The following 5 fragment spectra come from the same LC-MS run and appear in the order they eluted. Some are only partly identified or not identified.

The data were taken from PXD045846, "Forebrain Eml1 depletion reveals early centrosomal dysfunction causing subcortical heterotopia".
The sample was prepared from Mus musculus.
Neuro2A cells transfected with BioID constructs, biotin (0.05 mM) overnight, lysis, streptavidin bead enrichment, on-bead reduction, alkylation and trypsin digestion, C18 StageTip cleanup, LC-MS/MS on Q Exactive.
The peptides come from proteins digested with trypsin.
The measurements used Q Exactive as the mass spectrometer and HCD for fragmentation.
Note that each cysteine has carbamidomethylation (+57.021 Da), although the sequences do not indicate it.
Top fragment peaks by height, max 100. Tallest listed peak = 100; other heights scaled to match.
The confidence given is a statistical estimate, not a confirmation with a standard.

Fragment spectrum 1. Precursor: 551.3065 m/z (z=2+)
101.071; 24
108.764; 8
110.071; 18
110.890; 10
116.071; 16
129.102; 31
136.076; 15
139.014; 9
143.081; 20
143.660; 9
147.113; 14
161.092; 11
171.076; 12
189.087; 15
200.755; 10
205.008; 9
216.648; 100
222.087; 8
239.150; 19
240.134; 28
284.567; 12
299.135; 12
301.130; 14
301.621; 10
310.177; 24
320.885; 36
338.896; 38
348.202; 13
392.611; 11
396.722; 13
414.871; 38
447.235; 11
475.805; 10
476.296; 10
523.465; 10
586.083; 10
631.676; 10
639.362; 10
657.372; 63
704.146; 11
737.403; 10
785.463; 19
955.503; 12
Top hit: STQKPLHYK
Assignment confidence: good
Calculated mass: 1100.5978 Da
Precursor error: +0.5 ppm
Protein match: Peptidyl-prolyl cis-trans isomerase G (Ppig, A2AR02)
Protein's organism: Mus musculus
Observed mass: 1100.598 Da
Annotation: Imm-Q 101.07, Imm-H 110.07, y1-H2O 129.10, Imm-Y 136.08, y1 147.11, a2 161.09, b2-H2O 171.08, b2 189.09, b3-H2O 299.14, y2 310.18, internal-PLH 348.20, b7²⁺ 396.72, y3 447.24, internal-KPLH 476.30, y5 657.37, y6 785.46, b8 955.50

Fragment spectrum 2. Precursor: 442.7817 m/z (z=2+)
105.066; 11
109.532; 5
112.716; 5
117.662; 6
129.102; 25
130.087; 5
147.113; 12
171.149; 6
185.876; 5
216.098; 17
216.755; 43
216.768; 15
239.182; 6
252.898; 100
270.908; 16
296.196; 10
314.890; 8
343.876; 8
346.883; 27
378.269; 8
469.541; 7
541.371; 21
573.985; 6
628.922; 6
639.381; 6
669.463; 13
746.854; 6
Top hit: SQKPVVVK
Assignment confidence: good
Calculated mass: 883.5491 Da
Precursor error: -0.3 ppm
Protein match: Large ribosomal subunit protein eL28 (Rpl28, P41105)
Protein's organism: Mus musculus
Observed mass: 883.549 Da
Annotation: y1-H2O 129.10, y1-NH3 130.09, y1 147.11, b2 216.10, y5 541.37, b6 639.38, y6 669.46

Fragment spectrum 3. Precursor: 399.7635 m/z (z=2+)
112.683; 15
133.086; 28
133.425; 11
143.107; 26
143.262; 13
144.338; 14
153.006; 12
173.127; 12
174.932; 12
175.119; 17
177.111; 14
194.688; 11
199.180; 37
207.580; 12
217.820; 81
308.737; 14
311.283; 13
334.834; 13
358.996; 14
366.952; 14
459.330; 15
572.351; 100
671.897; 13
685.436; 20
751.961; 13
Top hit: no confident match
Observed mass: 797.512 Da

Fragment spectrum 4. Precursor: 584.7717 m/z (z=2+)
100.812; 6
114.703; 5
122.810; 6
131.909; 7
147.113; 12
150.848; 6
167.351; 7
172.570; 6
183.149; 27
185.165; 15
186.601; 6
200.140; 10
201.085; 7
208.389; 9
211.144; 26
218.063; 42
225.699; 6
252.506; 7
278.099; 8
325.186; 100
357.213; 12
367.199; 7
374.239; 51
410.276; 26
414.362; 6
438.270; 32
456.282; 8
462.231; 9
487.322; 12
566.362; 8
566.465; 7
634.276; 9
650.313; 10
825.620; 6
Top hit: unidentified
Observed mass: 1167.529 Da

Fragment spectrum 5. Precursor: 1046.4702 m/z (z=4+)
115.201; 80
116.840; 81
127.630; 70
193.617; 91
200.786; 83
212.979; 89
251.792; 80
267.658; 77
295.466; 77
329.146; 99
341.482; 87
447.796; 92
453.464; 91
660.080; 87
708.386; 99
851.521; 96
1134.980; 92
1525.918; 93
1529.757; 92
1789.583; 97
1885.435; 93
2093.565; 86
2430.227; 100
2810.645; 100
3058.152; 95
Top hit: no confident match
Observed mass: 4181.852 Da